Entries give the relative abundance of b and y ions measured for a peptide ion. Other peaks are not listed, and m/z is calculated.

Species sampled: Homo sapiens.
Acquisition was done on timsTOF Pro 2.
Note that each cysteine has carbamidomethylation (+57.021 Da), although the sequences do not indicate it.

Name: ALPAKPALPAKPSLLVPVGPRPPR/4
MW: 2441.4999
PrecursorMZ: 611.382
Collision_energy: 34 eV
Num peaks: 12
487.798 52 y9++
544.340 864 y10++
578.366 523 b6
644.398 823 y12++
649.403 637 b7
692.925 999 y13++
762.487 678 b8
784.500 57 b16++
841.017 688 y16++
859.540 285 b9
875.521 730 y8
981.604 761 y19++

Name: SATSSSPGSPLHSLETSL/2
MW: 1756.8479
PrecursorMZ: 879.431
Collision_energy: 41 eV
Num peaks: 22
219.134 670 y2
260.124 887 b3
320.182 710 y3
347.156 927 b4
434.188 526 b5
449.224 900 y4
521.220 585 b6
618.273 460 b7
649.340 782 y6
675.294 421 b8
762.326 644 b9
786.399 493 y7
899.483 99 y8
972.463 900 b11
996.536 927 y9
1083.568 999 y10
1109.522 447 b12
1237.642 683 y12
1309.638 394 b14
1324.674 66 y13
1411.706 335 y14
1438.681 302 b15

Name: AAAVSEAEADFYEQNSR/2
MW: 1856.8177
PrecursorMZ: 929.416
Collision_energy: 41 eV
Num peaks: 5
504.252 999 y4
633.295 640 y5
729.341 746 b8
915.405 422 b10
1258.533 689 y10

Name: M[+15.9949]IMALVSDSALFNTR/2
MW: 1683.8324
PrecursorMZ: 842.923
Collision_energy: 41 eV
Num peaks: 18
261.127 578 b2
276.167 563 y2
390.210 690 y3
392.167 771 b3
463.204 938 b4
537.278 730 y4
576.288 999 b5
650.362 492 y5
675.357 760 b6
721.399 771 y6
808.431 492 y7
923.458 568 y8
964.448 583 b9
1010.490 614 y9
1109.559 355 y10
1222.643 355 y11
1293.680 406 y12
1424.720 233 y13

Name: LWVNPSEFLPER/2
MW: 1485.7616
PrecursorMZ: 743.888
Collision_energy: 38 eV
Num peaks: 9
300.171 999 b2
399.239 659 b3
401.214 524 y3
513.282 631 b4
514.298 751 y4
790.409 354 y6
974.494 78 y8
1088.537 617 y9
1187.605 383 y10

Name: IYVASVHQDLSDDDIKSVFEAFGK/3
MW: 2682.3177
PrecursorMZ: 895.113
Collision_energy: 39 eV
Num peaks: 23
376.223 207 b3
422.240 474 y4
506.777 677 y9++
534.292 644 b5
551.282 999 y5
563.319 364 y10++
678.346 539 y12++
797.419 437 y7
884.451 608 y8
893.431 888 y16++
957.460 990 y17++
1012.546 304 y9
1025.990 529 y18++
1075.524 502 y19++
1119.040 428 y20++
1154.558 612 y21++
1204.092 635 y22++
1240.603 437 b22++
1240.657 97 y11
1269.113 359 b23++
1443.675 474 b13
1470.711 442 y13
1558.702 359 b14

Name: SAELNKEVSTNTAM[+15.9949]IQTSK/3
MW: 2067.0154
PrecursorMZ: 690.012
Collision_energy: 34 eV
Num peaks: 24
234.145 689 y2
288.119 660 b3
335.193 705 y3
397.707 999 y7++
401.203 553 b4
448.231 830 y8++
463.251 621 y4
555.777 751 y10++
576.335 378 y5
587.291 626 b11++
637.815 446 b12++
723.371 469 y6
772.384 322 b7
794.408 751 y7
803.393 497 b15++
834.417 293 y15++
871.452 593 b8
890.959 621 y16++
895.455 604 y8
955.480 824 y17++
958.484 514 b9
1009.498 463 y9
1173.575 649 b11
1197.578 401 y11

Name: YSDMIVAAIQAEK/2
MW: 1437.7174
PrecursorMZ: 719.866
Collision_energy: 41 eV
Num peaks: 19
251.103 221 b2
276.155 166 y2
347.193 172 y3
366.130 801 b3
475.251 878 y4
497.170 795 b4
588.335 191 y5
610.254 193 b5
659.372 555 y6
709.323 140 b6
730.409 999 y7
780.360 185 b7
829.478 735 y8
851.397 220 b8
942.562 186 y9
964.481 315 b9
1073.602 220 y10
1188.629 167 y11
1275.661 83 y12

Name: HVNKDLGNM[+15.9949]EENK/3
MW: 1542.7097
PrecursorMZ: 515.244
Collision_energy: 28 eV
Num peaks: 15
351.178 810 b3
354.195 999 b6++
390.663 708 y6++
419.174 965 y7++
519.241 281 y4
594.299 422 b5
597.277 829 y10++
642.288 737 b11++
654.298 461 y11++
666.276 529 y5
703.833 921 y12++
764.405 592 b7
780.319 475 y6
837.341 819 y7
950.425 558 y8

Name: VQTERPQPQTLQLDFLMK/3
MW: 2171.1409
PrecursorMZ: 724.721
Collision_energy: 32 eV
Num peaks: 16
329.182 347 b3
420.222 741 b7++
447.741 754 y7++
468.749 711 b8++
532.778 212 b9++
614.326 622 b5
653.333 432 y5
667.363 580 y11++
703.873 664 b12++
766.417 432 y6
839.437 466 b7
894.475 504 y7
922.490 457 y15++
973.014 999 y16++
1007.559 220 y8
1108.607 517 y9

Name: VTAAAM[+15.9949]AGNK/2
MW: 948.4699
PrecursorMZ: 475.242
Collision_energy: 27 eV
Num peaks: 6
318.177 353 y3
536.250 202 y5
607.287 663 y6
678.324 685 y7
749.361 999 y8
850.409 504 y9